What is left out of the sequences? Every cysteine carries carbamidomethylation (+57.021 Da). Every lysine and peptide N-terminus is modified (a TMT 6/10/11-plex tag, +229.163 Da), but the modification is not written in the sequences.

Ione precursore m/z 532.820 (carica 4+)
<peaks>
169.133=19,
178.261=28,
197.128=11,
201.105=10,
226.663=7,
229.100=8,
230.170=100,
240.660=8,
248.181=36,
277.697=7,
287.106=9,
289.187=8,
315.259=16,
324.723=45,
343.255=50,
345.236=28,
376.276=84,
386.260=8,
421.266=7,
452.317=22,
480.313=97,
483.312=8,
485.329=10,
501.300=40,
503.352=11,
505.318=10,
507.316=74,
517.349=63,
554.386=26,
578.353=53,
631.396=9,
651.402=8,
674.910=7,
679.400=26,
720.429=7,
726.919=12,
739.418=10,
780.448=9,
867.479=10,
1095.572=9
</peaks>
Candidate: LHPVKPMSTTAMK
Chance of being right: 99%
Molecular formula: C87[13C]12H169N20[15N]3O23S2; Theoretical neutral mass: 2127.2517 Da; Intensity explained: 76%; Measured neutral mass: 2127.251 Da
Peaks accounted for: 169.133 is internal PV-CO, 197.128 is internal PV, 201.105 is internal PM-CO, 229.100 is internal PM, 230.170 is cleaved tag, 240.660 is b2(2+), 289.187 is b3(2+), 315.259 is a1, 343.255 is b1, 345.236 is b5(3+), 376.276 is y1, 421.266 is b7(3+), 452.317 is a2, 480.313 is b2, 507.316 is y2, 517.349 is b5(2+), 554.386 is internal PVK, 578.353 is y3, 631.396 is b7(2+), 674.910 is b8(2+), 679.400 is y4, 726.919 is y9(2+), 780.448 is y5, 867.479 is y6, 1095.572 is y8

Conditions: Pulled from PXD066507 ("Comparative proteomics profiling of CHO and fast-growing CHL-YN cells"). Sample from Cricetulus griseus. Sample conditions: tmt channels: CHO-K1-IgG cells, CHL-YN-IgG cells, lung tissue (triplicates); fraction: 23. Enzymatic digestion was performed using trypsin. Spectra were acquired by HCD fragmentation; the instrument was Orbitrap Fusion Lumos.